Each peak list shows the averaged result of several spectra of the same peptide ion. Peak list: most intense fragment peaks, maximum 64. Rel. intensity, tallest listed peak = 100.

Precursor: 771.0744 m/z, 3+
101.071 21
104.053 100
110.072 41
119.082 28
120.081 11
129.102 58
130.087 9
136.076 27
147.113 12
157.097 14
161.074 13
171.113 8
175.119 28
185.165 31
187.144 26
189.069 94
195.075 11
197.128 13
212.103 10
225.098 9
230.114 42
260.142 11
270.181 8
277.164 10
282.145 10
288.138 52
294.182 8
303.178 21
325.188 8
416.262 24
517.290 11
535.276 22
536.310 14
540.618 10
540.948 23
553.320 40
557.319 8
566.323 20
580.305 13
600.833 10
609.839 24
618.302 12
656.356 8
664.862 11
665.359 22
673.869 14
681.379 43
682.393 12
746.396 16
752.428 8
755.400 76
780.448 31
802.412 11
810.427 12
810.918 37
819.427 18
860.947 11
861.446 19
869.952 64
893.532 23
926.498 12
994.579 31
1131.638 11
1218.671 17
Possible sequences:
  RM[+15.9949]GVITQYQSHTLVQHIQR, probability 99%
PTMs: oxidation on M2
Chemical formula: C99H163N33O29S
Intensity explained: 68%
Cleavages seen: 15 of 18
From protein: Glucose-1-phosphate adenylyltransferase (glgC, P0A6V1)
Protein's organism: Escherichia coli
Fragment assignments: 101.071 -> imm. Q | 104.053 -> imm. M | 110.072 -> imm. H | 129.102 -> int GV-CO | 136.076 -> imm. Y | 157.097 -> int GV | 175.119 -> y1 | 212.103 -> int TQ-H2O | 225.098 -> int SH | 230.114 -> int TQ | 270.181 -> int GVI | 277.164 -> y4++ | 303.178 -> y2 | 416.262 -> y3 | 553.320 -> y4 | 557.319 -> y9-H2O++ | 566.323 -> y9++ | 600.833 -> y10-H2O++ | 609.839 -> y10++ | 656.356 -> b6-H2O | 664.862 -> y11-H2O++ | 665.359 -> y11-NH3++ | 673.869 -> y11++ | 681.379 -> y5 | 682.393 -> y5 isotope | 746.396 -> y12-H2O++ | 755.400 -> y12++ | 780.448 -> y6 | 810.427 -> y13-H2O++ | 810.918 -> y13-NH3++ | 819.427 -> y13++ | 860.947 -> y14-H2O++ | 861.446 -> y14-NH3++ | 869.952 -> y14++ | 893.532 -> y7 | 926.498 -> y15++ | 994.579 -> y8 | 1131.638 -> y9 | 1218.671 -> y10

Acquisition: Species: Escherichia coli. MS/MS fragmentation: HCD.